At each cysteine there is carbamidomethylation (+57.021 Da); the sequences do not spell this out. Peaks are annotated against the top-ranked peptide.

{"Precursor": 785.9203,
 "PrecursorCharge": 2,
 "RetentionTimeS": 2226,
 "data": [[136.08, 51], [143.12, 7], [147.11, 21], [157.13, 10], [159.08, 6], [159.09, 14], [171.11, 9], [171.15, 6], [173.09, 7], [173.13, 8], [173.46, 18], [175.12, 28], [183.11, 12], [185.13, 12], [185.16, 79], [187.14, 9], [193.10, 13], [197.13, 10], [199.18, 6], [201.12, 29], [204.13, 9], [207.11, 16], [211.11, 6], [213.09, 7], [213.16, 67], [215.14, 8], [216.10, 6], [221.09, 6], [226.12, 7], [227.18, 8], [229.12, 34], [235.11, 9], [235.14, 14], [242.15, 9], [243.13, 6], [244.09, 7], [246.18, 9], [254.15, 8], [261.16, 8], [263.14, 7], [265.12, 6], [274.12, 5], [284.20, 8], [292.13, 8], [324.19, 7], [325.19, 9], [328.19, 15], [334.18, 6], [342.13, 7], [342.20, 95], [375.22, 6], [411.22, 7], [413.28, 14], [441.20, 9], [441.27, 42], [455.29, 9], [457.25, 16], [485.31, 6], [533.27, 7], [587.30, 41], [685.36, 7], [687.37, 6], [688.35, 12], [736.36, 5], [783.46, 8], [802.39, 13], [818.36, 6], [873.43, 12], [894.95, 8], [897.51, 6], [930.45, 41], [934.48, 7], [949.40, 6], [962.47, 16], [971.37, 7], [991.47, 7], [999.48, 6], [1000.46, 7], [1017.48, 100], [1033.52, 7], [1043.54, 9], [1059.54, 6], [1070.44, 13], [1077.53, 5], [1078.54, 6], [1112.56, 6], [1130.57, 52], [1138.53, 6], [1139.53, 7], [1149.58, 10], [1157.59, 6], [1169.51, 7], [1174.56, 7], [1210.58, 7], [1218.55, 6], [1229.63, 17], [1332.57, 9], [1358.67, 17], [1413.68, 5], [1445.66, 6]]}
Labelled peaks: 1017.48: y10 | 342.20: b3 | 185.16: a2 | 213.16: b2 | 1130.57: y11 | 441.27: b4 | 930.45: y9 | 587.30: y5 | 229.12: int(VE) | 201.12: int(IS) | 147.11: y1 | 1229.63: y12 | 1358.67: y13 | 328.19: int(VEV) | 413.28: a4 | 802.39: y7 | 688.35: y6 | 873.43: y8 | 183.11: int(IS-H2O) | 246.18: y2 | 441.20: int(PDEV) | 173.13: int(IS-CO) | 213.09: int(PD) | 342.13: int(PDE) | 1000.46: y10-NH3 | 324.19: b3-H2O | 375.22: y3 | 216.10: int(NT) | 1112.56: y11-H2O | 999.48: y10-H2O | 211.11: int(VE-H2O)
Call: LVEVISGANTPDEVK
Estimated confidence: secure, 99%
Modified residues: none | Calculated monoisotopic mass: 1569.8250 Da | Intensity explained: 56% | Backbone bonds with an ion: 12 of 14 | Precursor neutral mass: 1569.826 Da | Residues whose order the peaks leave open: L1-V2, P11-D12

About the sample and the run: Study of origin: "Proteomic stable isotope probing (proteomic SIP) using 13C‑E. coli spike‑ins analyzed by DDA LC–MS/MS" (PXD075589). Recorded for this sample: organism: mouse gut microbiome with Escherichia coli spike-in; material: feces peptides spiked with E. coli peptides; treatment: 13C-labeled E. coli peptide spike-in; dose: 2 atom% 13C. Protease for the digest: trypsin. The measurements used Orbitrap Fusion as the mass spectrometer and HCD for fragmentation.